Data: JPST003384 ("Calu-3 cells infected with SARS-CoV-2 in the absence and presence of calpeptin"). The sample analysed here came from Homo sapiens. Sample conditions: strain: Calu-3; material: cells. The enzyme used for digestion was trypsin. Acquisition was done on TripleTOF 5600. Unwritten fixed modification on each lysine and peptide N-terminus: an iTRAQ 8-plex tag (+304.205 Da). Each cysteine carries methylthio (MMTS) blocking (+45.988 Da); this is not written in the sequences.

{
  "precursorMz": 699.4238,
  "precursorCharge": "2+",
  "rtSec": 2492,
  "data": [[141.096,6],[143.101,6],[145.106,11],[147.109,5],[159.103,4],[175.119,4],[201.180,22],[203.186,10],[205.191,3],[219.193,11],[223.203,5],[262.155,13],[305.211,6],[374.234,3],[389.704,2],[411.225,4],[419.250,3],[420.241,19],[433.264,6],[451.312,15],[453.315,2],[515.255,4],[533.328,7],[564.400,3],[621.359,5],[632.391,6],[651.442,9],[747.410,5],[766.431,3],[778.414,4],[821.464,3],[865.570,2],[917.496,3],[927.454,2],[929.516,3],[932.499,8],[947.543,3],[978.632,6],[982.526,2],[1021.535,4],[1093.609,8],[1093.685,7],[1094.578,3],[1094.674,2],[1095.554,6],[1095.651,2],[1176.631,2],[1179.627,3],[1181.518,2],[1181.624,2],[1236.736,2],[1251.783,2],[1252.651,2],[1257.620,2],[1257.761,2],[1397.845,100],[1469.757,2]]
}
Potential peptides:
* DIVDSIK (60%)
* DLVDSLK (35%)
The sequence fits with Ile and with Leu.
Neutral mass: 1396.833 Da
Ion assignments, taking the likeliest candidate: y1 = 451.312 | y2 = 564.400 | y3 = 651.442 | y5 2+ = 433.264 | y6 = 978.632 | b1 = 420.241 | b2 = 533.328 | b3 = 632.391 | b4 = 747.410 | b6 = 947.543 | b6-H2O = 929.516 | p = 1397.845 | whole tag = 305.211